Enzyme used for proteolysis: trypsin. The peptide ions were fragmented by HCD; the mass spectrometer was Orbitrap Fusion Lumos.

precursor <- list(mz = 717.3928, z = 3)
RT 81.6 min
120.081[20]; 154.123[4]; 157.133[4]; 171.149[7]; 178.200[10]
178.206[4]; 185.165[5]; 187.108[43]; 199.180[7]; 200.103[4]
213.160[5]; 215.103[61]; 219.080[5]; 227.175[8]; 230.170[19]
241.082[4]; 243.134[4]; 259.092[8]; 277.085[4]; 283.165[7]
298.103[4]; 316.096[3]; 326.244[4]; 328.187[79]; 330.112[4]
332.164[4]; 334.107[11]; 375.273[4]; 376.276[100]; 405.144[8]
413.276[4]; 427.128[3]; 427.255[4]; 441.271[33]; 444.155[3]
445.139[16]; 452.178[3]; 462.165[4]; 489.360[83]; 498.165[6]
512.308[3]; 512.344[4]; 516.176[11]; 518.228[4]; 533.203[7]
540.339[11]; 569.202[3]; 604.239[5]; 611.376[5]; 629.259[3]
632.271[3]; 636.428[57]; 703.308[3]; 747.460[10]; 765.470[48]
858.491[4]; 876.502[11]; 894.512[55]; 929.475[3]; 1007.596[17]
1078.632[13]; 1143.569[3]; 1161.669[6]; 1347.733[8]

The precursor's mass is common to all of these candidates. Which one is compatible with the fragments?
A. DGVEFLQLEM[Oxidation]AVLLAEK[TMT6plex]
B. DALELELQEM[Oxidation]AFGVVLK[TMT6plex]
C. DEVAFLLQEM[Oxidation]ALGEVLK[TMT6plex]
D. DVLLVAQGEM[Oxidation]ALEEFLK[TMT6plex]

Option D: DVLLVAQGEM[Oxidation]ALEEFLK[TMT6plex]. Looking at matched b and y ions, we get 1 for A, 2 for B, 2 for C and 13 for D.

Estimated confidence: firm, 99%
Matched peaks: Imm-F (120.081); int. VL-CO (185.165); a(2) (187.108); int. LL-CO (199.180); int. AQ (200.103); int. VL (213.160); b(2) (215.103); int. M[Oxidation]A (219.080); int. LL (227.175); whole tag (230.170); int. EE-H2O (241.082); int. LE (243.134); int. EE (259.092); int. EM[Oxidation] (277.085); int. GEM[Oxidation]-H2O (316.096); int. VLL (326.244); b(3) (328.187); int. M[Oxidation]AL (332.164); int. GEM[Oxidation] (334.107); y(1) (376.276); int. GEM[Oxidation]A (405.144); a(4) (413.276); b(4) (441.271); int. QGEM[Oxidation] (462.165); y(2) (489.360); a(5) (512.344); b(5) (540.339); b(6) (611.376); y(3) (636.428); y(4)-H2O (747.460); y(4) (765.470); y(5)-H2O (876.502); y(5) (894.512); y(6) (1007.596); y(7) (1078.632); b(11) (1143.569); y(8)-CH4SO (1161.669); y(10)-CH4SO (1347.733)